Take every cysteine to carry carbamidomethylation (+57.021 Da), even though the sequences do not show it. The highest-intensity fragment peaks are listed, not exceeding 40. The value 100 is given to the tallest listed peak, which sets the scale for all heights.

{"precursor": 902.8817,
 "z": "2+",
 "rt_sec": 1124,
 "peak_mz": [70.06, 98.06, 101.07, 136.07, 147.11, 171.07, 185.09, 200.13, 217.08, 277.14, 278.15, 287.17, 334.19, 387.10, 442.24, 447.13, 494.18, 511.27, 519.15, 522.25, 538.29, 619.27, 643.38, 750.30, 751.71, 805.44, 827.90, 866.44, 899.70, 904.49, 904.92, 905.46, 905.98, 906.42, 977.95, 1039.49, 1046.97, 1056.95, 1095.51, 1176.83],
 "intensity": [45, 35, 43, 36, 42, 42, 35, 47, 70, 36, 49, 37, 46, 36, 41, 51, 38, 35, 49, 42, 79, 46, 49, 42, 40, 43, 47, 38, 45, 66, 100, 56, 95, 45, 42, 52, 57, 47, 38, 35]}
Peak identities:
b2 217.08
y2 278.15
b4 447.13
Match: SEDDGYEEDINFLMK
Probability correct: 60%
Neutral mass: 1803.749 Da

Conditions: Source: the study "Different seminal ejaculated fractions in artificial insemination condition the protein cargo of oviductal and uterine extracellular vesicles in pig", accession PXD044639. Organism: Sus scrofa domesticus. The sample: strain: Large White x Landrace crossbred sows; time: day 6 after onset of estrus or insemination; method: Agilent 6550 Q-TOF, reversed-phase C18, positive ESI, auto MS/MS. Proteins were subjected to digestion with trypsin. Fragmentation type: CID.